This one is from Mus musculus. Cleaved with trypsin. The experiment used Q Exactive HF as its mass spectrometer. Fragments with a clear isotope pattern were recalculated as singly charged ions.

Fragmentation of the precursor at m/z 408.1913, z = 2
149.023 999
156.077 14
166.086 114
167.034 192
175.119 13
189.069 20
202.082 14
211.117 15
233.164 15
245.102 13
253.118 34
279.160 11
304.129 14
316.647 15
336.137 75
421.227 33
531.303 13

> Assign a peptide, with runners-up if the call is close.
MGFINSF (0.95)

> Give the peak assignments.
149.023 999 ?
156.077 14 ?
166.086 114 y1
167.034 192 ?
175.119 13 ?
189.069 20 b2
202.082 14 ?
211.117 15 ?
233.164 15 ?
245.102 13 ?
253.118 34 y2
279.160 11 ?
304.129 14 ?
316.647 15 ?
336.137 75 b3
421.227 33 ?
531.303 13 ?